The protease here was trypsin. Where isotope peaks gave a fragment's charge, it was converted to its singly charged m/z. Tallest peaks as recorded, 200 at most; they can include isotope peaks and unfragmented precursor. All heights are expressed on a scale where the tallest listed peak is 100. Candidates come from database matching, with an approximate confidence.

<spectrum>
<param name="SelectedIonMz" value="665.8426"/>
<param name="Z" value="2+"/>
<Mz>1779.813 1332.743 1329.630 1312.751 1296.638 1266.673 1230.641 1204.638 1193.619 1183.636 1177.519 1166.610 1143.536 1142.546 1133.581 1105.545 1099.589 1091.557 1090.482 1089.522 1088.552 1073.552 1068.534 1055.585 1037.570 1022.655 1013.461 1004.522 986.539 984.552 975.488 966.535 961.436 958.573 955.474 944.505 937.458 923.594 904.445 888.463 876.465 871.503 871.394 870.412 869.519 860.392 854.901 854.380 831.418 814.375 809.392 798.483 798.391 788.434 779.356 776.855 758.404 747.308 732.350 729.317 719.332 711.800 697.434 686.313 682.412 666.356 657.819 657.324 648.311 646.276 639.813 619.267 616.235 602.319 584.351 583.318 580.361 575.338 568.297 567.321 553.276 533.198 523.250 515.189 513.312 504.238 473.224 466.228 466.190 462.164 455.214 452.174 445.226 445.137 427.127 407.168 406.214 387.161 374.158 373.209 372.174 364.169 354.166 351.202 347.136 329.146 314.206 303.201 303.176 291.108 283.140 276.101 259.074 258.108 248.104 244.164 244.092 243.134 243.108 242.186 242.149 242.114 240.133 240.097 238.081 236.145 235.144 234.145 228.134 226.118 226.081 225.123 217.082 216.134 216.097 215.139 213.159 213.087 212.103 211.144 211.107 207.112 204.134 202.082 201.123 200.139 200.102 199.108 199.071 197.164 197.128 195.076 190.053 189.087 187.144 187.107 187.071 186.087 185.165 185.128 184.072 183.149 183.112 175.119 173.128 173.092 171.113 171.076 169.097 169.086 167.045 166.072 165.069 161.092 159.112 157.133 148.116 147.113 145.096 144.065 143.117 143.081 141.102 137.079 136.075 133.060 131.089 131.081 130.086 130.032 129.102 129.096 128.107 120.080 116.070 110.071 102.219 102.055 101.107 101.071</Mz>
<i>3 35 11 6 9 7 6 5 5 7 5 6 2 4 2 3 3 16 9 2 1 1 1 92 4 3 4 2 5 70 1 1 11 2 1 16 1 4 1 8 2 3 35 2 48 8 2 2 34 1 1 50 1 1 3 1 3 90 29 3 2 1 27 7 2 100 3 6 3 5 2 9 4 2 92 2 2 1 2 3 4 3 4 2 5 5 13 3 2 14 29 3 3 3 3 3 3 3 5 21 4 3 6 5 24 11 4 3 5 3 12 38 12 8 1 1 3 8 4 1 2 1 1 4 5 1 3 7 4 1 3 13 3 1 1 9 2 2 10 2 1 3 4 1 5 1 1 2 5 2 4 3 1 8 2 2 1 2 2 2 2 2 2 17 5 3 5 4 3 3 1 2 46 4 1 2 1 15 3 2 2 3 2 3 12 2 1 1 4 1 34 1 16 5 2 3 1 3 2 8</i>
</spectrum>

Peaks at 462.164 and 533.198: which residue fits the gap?
Observed 71.034, residue mass 71.037, matched to alanine (A).

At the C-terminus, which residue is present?
It is arginine (R).

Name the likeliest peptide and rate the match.
M[Oxidation]QADATLPLAQR
Confidence: firm, 99%

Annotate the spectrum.
175.119: y1+ | 303.176: y2+ | 584.351: y5+ | 697.434: y6+ | 798.483: y7+ | 869.519: y8+ | 984.552: y9+ | 1055.585: y10+ | 1183.636: y11+ | 276.101: b2+ | 347.136: b3+ | 462.164: b4+ | 533.198: b5+ | 567.321: y5-NH3+ | 966.535: y9-H2O+ | 1037.570: y10-H2O+ | 1166.610: y11-NH3+ | 583.318: y11-H2O++ | 212.103: b2-CH4SO+ | 259.074: b2-NH3+ | 283.140: b3-CH4SO+ | 445.137: b4-NH3+ | 515.189: b5-H2O+ | 616.235: b6-H2O+ | 729.317: b7-H2O+ | 248.104: a2+ | 657.324: p-NH3++ | 258.108: internal ADA | 101.071: imm(Q) | 657.819: p-NH3++ M+1

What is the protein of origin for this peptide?
Mitochondrial dicarboxylate/tricarboxylate transporter DTC-like (LOC104243121, A0A1U7Y3P2, Nicotiana sylvestris), residues 132 to 143; number of other genes with the same peptide: 3.

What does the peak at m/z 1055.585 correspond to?
The annotation at m/z 1055.585 is y10+, which stands for the last 10 residues (ADATLPLAQR), charge 1+.